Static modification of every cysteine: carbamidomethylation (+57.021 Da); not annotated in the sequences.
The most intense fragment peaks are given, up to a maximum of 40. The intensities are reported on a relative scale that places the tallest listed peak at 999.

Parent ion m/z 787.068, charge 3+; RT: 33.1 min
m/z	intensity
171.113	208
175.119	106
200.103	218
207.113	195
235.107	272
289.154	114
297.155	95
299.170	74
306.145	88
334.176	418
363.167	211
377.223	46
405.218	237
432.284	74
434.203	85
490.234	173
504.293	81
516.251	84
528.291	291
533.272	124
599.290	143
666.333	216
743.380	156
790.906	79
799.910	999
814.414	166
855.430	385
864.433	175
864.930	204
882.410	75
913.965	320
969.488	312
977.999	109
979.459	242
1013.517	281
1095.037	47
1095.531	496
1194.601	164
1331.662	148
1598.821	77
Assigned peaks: 799.910 = y15++, 1095.531 = y10, 334.176 = b3, 855.430 = y16-H2O++, 913.965 = y17++, 969.488 = y18-NH3++, 528.291 = y4, 1013.517 = y19++, 235.107 = AY internal, 405.218 = b4, 200.103 = AQ internal, 666.333 = y12++, 363.167 = YAQ internal, 171.113 = b2, 864.930 = y16++ M+1, 207.113 = AY-CO internal, 864.433 = y16++, 814.414 = y7, 1194.601 = y11, 743.380 = y6, 1331.662 = y12, 533.272 = b5, 977.999 = y18++, 175.119 = y1, 306.145 = AYA internal, 434.203 = AYAQ internal, 516.251 = b5-NH3, 504.293 = PGIHV internal, 790.906 = y15-H2O++, 1598.821 = y15, 299.170 = AQV internal, 1095.037 = y20++
Candidate sequences:
- VAYAQVEPGIHVSGHASQPQQR | near certain, 99%
Chemical formula: C102H159N33O32
Theoretical neutral mass: 2358.1829 Da
Bonds covered: 13 of 21
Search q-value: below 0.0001

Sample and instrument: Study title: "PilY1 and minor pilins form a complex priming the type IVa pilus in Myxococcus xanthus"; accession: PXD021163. The sample analysed here came from Myxococcus xanthus DK 1622. Conditions of this sample: strain: DK1622 derivative. The peptides come from proteins digested with trypsin. Instrument of acquisition: Q Exactive.